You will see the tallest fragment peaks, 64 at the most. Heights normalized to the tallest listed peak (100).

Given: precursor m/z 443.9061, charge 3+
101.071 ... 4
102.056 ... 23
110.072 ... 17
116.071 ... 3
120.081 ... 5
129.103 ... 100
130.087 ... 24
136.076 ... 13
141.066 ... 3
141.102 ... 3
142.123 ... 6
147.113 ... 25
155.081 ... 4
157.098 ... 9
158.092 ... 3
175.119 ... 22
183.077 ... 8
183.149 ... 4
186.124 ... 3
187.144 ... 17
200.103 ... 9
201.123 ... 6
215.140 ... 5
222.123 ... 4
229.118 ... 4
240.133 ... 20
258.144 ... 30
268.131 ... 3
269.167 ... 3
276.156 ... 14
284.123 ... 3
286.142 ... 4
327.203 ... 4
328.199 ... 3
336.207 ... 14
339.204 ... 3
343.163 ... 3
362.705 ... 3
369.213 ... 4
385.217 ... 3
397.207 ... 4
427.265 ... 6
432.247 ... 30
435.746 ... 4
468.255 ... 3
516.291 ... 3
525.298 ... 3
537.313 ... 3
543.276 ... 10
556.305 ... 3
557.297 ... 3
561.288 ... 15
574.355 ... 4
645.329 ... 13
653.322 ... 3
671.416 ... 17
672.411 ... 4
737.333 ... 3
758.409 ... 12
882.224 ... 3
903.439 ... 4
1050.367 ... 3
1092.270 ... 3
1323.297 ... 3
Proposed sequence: AQKVENVEGVEK (0.99)
Matched intensity: 55% | Cleavages seen: 8 of 11 | Source protein: Large ribosomal subunit protein uL30m (mrpl33, Q1K8Y7) | Residues: 108-119 | Species: Neurospora crassa | Residues whose order the peaks leave open: A1-Q2, N6-V7, G9-V10
Marked peaks:
ion	m/z
y1	147.113
y2	276.156
y4	432.247
y5	561.288
y8	903.439
b2	200.103
b3	328.199
b4	427.265
b5	556.305
b7^2+	385.217
y1-18	129.103
y1-17	130.087
y2-18	258.144
y5-18	543.276
y10-17^2+	557.297
b2-17	183.077
b6-17	653.322
VEG-18 internal	268.131
VEG internal	286.142
VEN internal	343.163
immonium Q	101.071
immonium E	102.056

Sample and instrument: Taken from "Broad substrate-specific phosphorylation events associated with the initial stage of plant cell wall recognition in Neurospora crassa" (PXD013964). Sample origin: Neurospora crassa. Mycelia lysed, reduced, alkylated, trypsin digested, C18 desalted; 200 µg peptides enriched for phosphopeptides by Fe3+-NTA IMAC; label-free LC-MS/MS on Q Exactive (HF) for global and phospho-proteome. Experimental condition: strain: FGSC 2489; genotype: wild type; medium: Vogel's salts, pre-grown on 2% sucrose; treatment: D-galacturonic acid + L-rhamnose; dose: 1 mM each; time: 2 minute. Proteins were proteolysed with trypsin.